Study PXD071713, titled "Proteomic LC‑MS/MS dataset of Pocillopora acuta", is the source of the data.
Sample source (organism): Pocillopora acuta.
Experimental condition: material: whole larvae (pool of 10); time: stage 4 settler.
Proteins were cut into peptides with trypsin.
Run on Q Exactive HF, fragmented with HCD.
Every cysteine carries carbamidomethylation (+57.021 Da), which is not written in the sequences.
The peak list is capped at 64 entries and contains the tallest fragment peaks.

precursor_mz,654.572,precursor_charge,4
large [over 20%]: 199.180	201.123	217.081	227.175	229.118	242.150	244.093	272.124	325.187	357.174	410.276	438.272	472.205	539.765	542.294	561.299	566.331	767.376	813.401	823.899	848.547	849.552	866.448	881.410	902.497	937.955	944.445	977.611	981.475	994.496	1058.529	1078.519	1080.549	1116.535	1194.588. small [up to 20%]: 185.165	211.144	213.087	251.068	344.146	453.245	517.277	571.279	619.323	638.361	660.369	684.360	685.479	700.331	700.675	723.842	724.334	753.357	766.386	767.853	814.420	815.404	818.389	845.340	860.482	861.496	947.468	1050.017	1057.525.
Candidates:
1) GVDLDQLLDLSHDHLMELVHCR - 99%
Calculated monoisotopic mass: 2614.2632 Da; Bond coverage: 14 of 21; Precursor neutral mass: 2614.259 Da
Annotation:
b3: 272.124
int. DLD: 344.146
int. LDQ: 357.174
y3: 472.205
y4: 571.279
y5: 684.360
y11^2+: 723.842
y6: 813.401
y13^2+: 823.899
y14^2+: 881.410
y15^2+: 937.955
y7: 944.445
y16^2+: 994.496
y17-NH3^2+: 1050.017
y8: 1057.525
y17^2+: 1058.529
y9: 1194.588